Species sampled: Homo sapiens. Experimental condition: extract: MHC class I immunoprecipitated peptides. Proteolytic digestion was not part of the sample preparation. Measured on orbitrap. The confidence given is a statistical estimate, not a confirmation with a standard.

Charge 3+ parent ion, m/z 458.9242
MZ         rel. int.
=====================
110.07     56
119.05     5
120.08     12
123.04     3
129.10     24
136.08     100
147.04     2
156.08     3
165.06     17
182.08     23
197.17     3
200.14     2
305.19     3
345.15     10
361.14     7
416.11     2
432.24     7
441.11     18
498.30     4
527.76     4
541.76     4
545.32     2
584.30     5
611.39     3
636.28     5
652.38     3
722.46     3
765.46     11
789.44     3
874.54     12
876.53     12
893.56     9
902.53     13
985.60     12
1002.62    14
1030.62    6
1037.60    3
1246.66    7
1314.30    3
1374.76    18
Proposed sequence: KLIRDLPGHYY
Probability: 99%
Modified residues: none; Formula: C65H99N17O16; Mass error: +3.8 ppm; Intensity explained: 59%; Cleavages seen: 5 of 10; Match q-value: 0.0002; Source protein: Rho GTPase-activating protein 23 (ARHGAP23, Q9P227); Species: Homo sapiens; Observed mass: 1373.751 Da; Residues the ladder does not order: L2-L6, P7-G8
Ion assignments:
110.07 → imm. H
136.08 → imm. Y
182.08 → y1
305.19 → b5-NH3++
345.15 → y2
498.30 → int(LIRD)
636.28 → y5
722.46 → b6-NH3
876.53 → b8-NH3
893.56 → b8
1002.62 → a9
1030.62 → b9
1246.66 → y10
1374.76 → p